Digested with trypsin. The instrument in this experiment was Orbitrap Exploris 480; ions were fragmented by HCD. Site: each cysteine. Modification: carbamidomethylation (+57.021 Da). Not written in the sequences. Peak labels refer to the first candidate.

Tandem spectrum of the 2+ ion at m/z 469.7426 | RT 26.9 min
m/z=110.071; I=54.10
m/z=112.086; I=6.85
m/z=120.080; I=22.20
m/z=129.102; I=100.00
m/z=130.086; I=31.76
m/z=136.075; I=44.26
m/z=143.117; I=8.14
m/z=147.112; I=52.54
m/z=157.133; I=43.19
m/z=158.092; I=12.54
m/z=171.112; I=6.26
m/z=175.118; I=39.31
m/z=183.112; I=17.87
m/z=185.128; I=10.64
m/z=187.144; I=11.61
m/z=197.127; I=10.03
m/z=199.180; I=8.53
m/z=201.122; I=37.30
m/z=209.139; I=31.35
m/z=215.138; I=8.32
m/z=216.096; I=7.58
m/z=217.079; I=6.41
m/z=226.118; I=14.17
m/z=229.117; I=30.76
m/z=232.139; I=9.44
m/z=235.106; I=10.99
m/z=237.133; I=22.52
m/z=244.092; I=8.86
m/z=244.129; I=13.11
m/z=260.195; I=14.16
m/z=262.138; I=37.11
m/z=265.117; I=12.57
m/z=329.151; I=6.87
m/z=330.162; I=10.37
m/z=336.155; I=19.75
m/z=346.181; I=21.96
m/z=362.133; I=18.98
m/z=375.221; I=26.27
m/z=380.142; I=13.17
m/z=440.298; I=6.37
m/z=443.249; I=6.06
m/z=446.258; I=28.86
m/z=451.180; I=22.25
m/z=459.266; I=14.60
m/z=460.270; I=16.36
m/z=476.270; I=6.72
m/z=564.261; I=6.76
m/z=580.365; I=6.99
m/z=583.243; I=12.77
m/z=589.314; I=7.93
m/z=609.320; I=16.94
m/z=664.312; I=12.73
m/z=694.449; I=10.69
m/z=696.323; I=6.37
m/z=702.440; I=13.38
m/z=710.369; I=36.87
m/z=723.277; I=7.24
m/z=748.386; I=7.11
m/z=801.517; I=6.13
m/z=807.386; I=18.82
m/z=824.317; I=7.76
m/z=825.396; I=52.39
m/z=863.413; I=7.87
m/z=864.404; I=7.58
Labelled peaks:
m/z 147.112: y1 +K
m/z 262.138: y2 +D
m/z 375.221: y3 +L
m/z 446.258: y4 +A
m/z 609.320: y5 +Y
m/z 710.369: y6 +T
m/z 825.396: y7 +D
m/z 229.117: b2 +ID
m/z 330.162: b3 +T
m/z 564.261: b5 +YA
m/z 129.102: y1-H2O
m/z 130.086: y1-NH3
m/z 244.129: y2-H2O
m/z 807.386: y7-H2O
m/z 201.122: a2
m/z 336.155: internal TYA
m/z 362.133: internal DTY-H2O
m/z 380.142: internal DTY
m/z 451.180: internal DTYA
m/z 136.075: Y immonium
Sequence: IDTYALDK
Confidence: 99%
Mods: none; Monoisotopic mass: 937.4757 Da; Mass error: -5.3 ppm; Observed mass: 937.471 Da